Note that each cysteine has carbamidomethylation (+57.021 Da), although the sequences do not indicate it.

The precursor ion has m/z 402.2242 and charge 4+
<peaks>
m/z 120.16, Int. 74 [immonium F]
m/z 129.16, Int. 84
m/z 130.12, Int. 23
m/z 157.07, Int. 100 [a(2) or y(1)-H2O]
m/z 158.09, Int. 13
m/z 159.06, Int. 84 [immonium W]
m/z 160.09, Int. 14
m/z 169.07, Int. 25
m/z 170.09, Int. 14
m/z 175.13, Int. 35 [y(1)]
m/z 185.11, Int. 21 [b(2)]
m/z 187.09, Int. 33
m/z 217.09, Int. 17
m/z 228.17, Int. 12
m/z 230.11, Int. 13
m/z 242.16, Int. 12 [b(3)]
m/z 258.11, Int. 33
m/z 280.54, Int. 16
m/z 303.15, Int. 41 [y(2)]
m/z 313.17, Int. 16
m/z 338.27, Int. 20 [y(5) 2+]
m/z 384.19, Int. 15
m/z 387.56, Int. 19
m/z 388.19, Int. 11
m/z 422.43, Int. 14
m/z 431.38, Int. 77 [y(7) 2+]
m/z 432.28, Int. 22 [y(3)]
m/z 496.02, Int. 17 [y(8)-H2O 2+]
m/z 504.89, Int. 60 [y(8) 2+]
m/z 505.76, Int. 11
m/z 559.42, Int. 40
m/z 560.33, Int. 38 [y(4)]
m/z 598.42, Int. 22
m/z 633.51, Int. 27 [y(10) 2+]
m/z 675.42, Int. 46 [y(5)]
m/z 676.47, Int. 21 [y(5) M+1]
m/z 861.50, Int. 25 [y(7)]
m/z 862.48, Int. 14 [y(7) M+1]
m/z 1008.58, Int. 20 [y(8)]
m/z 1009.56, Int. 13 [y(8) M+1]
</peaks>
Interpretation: ALGVAWFSVDKEKR
Conf.: 99%
Explained intensity: 63% | Bonds covered: 10 of 13 | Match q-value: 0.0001 | From protein: Alpha-2-macroglobulin family protein (KEC54_08140, A0AAX3WL24) | Position in protein: 981-994 | Protein's organism: Methylorubrum extorquens | Precursor neutral mass: 1604.868 Da

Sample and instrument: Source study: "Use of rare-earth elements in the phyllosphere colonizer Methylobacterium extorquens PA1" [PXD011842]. This sample is of Methylorubrum extorquens PA1 origin. Recorded for this sample: strain: PA1; material: bacterial cells; setting: in planta (Arabidopsis thaliana phyllosphere). The digesting enzyme was trypsin. These are HCD spectra acquired on Orbitrap Fusion. Expect fragment mass errors of up to 0.5 m/z.